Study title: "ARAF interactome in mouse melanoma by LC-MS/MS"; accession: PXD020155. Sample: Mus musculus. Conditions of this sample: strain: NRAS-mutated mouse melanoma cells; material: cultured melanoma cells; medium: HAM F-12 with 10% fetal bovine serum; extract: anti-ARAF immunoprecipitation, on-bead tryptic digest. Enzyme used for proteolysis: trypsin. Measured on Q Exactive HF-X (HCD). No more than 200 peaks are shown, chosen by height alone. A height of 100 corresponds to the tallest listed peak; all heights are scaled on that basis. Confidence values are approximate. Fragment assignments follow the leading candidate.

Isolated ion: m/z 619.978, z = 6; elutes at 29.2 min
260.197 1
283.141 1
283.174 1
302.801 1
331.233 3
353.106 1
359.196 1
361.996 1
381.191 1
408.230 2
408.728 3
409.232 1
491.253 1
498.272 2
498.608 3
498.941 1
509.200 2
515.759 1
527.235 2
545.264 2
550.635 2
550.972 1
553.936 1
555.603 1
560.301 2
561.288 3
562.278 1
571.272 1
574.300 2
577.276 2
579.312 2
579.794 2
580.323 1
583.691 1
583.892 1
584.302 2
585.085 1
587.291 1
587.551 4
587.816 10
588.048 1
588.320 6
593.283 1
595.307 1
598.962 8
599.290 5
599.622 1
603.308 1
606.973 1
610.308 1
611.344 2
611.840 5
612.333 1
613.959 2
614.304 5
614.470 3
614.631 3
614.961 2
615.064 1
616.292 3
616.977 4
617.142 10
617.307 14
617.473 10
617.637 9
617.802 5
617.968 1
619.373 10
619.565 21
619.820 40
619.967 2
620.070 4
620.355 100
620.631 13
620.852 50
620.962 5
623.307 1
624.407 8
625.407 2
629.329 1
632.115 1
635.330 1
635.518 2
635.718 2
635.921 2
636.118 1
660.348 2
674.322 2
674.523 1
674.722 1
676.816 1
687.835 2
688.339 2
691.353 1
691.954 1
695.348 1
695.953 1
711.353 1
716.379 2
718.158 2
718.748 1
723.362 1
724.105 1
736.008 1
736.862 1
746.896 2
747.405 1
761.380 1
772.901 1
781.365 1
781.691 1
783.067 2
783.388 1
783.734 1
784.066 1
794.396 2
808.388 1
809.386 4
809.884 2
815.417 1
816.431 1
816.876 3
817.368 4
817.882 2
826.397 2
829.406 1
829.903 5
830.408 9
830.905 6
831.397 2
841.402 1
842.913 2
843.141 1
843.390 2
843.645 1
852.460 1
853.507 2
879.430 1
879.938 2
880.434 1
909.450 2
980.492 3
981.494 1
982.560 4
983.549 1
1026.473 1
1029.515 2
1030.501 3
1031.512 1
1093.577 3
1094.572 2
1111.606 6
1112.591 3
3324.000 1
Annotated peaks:
y3	331.233
y14^3+	498.272
y5	560.301
y11^2+	579.312
parent-18^6+	616.977
parent-17^6+	617.142
parent-17^6+ M+1	617.307
parent-17^6+ M+2	617.473
parent-17^6+ M+3	617.637
y14^2+	746.896
y14^2+ M+1	747.405
b8-18	808.388
b8-17	809.386
y16-17^2+	816.431
b8	826.397
y10	1029.515
Match: EDGNKPGKEDGNKPGKEDGNGVHVVKPGDTVNDIAK (prob. 60%); else something else (prob. 40%)
Further peaks fit a co-eluting peptide: KEETQPPVALK (2+), giving y2 260.197, b5 616.292, y6 624.407, y8 853.507, b9 980.492, b10 1093.577